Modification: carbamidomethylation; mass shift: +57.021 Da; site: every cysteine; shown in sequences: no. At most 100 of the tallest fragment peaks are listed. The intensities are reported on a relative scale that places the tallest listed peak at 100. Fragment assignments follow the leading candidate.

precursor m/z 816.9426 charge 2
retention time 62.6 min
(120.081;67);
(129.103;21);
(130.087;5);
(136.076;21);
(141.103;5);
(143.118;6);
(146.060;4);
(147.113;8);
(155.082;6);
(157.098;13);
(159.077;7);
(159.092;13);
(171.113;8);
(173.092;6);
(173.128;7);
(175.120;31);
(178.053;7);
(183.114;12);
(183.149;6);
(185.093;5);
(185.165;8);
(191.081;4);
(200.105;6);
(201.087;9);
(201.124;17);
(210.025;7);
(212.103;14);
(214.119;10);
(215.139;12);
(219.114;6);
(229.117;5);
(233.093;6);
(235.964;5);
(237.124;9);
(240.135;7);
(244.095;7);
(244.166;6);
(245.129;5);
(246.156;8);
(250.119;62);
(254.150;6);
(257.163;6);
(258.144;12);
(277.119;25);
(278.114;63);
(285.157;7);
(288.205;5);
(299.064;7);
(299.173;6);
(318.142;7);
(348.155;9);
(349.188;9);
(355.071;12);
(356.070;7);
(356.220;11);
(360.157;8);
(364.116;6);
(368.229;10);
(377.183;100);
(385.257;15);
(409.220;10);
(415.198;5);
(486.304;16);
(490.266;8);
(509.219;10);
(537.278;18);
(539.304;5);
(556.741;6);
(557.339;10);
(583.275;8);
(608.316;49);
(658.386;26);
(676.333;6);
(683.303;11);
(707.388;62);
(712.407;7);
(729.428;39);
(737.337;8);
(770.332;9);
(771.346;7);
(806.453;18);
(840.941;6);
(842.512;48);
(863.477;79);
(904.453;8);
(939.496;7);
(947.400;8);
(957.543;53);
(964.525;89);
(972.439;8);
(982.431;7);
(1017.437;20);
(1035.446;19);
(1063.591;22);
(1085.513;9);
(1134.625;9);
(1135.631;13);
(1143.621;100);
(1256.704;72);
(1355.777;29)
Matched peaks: [(377.183, "b3"), (1143.621, "y10"), (1256.704, "y11"), (278.114, "b2"), (250.119, "a2"), (957.543, "y9"), (842.512, "y8"), (729.428, "y7"), (175.120, "y1"), (1355.777, "y12"), (658.386, "y6"), (136.076, "imm Y"), (201.124, "internal DI-CO"), (486.304, "y4"), (385.257, "y3"), (159.092, "imm W"), (368.229, "y3-NH3"), (557.339, "y5"), (349.188, "a3"), (490.266, "b4"), (360.157, "b3-NH3"), (904.453, "b7"), (712.407, "y7-NH3"), (173.092, "internal AT"), (155.082, "internal AT-H2O"), (415.198, "internal IWD"), (229.117, "internal DI"), (288.205, "y2")]
Sequences that fit:
- NYVIWDIATATPLR	99%
PTMs: none
Theoretical neutral mass: 1631.8671 Da
Bond coverage: 12 of 13
Protein match: Eukaryotic translation initiation factor 3 subunit B (PRT1, A0A2H3H3N2)
Protein positions: 278-291
Neutral mass: 1631.871 Da
Order not fixed by the main ion series: N1-Y2
Looks chimeric with: GVGAGSATDM[Oxidation]TAFEAVTGVVAQYAR, charge 3, m/z 815.73; its peaks: b2 157.098, b3 214.119, y2 246.156, b4 285.157, y3 409.220, y4 537.278, y5 608.316, y6 707.388, y7 806.453, y8 863.477, y9 964.525, b12 1035.446, y10 1063.591, y11 1134.625

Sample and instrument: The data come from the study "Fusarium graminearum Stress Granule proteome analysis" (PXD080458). Origin (species): Fusarium graminearum. Sample details: extract: stress granule-enriched fraction. Proteins were subjected to digestion with trypsin. Note that the instrument was Q Exactive.